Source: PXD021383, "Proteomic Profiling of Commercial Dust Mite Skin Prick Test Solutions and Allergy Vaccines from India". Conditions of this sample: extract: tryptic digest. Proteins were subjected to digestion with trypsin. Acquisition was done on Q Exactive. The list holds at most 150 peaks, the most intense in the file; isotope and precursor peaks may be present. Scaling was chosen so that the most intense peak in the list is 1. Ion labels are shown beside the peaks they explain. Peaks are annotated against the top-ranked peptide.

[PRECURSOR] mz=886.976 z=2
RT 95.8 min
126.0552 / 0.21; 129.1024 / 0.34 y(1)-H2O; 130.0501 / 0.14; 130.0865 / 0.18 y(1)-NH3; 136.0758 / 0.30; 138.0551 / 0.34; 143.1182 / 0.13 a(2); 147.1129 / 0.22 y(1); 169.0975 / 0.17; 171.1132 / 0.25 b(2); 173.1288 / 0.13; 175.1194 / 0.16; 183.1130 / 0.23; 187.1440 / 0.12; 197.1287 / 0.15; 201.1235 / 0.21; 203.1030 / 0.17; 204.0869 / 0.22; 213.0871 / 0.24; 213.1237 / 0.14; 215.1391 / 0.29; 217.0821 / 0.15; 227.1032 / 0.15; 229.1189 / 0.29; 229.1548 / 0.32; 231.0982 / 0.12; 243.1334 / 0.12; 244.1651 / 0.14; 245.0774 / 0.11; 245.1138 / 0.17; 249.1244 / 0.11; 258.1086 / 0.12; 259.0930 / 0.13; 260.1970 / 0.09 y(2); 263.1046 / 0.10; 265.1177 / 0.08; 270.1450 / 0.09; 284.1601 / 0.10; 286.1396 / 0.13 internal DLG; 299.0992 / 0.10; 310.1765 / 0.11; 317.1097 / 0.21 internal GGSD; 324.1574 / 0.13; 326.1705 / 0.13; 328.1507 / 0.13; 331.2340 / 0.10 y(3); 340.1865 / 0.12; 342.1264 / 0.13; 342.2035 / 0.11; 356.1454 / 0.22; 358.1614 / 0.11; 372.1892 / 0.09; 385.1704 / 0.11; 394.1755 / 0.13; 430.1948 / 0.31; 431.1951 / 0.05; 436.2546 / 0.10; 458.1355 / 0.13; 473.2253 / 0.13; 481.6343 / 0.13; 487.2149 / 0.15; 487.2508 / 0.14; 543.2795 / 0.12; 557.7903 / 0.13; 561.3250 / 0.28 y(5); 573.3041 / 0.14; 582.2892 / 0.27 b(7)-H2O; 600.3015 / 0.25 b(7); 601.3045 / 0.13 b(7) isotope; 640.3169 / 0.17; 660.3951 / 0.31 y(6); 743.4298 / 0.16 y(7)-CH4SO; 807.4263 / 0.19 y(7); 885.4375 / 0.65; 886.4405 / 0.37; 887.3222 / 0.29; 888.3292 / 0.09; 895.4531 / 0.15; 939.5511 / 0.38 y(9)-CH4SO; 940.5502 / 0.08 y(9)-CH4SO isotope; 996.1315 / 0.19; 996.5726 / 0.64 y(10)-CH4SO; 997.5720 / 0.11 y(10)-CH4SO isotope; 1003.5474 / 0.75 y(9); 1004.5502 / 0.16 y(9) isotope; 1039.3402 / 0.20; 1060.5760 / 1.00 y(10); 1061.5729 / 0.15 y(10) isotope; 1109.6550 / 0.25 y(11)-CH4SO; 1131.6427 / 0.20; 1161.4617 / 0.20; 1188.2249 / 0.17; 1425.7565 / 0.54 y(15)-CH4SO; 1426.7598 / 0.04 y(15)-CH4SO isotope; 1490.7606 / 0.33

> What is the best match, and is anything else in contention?
IGIGGSDLGPVM[Oxidation]VTEALK
How sure: 0.99

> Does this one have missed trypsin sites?
There are none.